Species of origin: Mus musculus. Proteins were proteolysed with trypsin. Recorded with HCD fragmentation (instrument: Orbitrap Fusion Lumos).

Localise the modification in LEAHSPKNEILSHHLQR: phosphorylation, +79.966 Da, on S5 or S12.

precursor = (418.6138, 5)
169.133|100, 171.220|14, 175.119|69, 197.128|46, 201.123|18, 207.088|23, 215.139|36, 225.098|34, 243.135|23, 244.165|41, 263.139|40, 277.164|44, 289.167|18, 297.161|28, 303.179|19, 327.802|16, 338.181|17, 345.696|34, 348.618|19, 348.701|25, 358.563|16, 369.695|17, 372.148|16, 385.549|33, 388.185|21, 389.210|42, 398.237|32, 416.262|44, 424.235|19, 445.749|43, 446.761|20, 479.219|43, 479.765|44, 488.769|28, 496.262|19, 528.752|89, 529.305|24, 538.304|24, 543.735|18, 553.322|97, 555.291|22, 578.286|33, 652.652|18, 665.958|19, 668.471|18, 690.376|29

The observation of y6²⁺ at 389.210, y7²⁺ at 445.749 and b8²⁺ at 479.219 is consistent with S5 and inconsistent with S12. Site: S5. Peptide: LEAHS(ph)PKNEILSHHLQR.

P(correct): 0.99
Identified fragments:
175.119,y1
303.179,y2
416.262,y3
553.322,y4
277.164,y4²⁺
690.376,y5
345.696,y5²⁺
389.210,y6²⁺
445.749,y7²⁺
243.135,b2
479.219,b8²⁺
543.735,b9²⁺
215.139,a2
338.181,LSH internal